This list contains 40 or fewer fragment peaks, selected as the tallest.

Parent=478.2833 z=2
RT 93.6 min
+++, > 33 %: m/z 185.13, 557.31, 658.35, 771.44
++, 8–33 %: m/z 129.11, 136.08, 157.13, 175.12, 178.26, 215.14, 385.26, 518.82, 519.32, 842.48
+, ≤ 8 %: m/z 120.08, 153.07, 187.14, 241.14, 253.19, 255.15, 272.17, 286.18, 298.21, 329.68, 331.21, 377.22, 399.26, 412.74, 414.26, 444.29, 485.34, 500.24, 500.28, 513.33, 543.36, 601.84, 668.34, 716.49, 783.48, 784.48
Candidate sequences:
1) LAITGDLPR (prob. 0.99)
Elemental formula: C42H74N12O13
Backbone bonds with an ion: 8 of 8
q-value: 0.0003
Species: Rhizobium etli
Labelled peaks:
175.12 y1
272.17 y2
385.26 y3
500.28 y4
557.31 y5
658.35 y6
329.68 y6++
771.44 y7
842.48 y8
185.13 b2
298.21 b3
399.26 b4
255.15 y2-NH3
377.22 y7-H2O++
412.74 y8-H2O++
157.13 a2
187.14 int. IT-CO
215.14 int. IT
286.18 int. AIT

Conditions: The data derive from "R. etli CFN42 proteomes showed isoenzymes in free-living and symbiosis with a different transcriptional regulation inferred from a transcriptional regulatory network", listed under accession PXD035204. This sample is of Rhizobium etli CFN 42 origin. Comparative proteomics of Rhizobium etli CFN42 grown free-living for 6 h in ammonium-succinate minimal medium versus bacteroids isolated from Phaseolus vulgaris nodules at 18 days post-inoculation. Protein profiles were used to identify condition-specific isoenzymes and to infer transcriptional regulatory networks for each state. Cells lysed in urea/CHAPS, reduced, alkylated with IAA, ethanol-precipitated, lysines chemically acetylated, trypsin-digested, SDC removed; nano-LC-MS/MS on Orbitrap, MaxQuant label-free identification. Conditions of this sample: strain: CFN42; material: bacteroids from root nodules; setting: symbiosis with Phaseolus vulgaris; time: 18 days post-inoculation. Proteolytic enzyme: trypsin. Instrument = LTQ; fragmentation = HCD.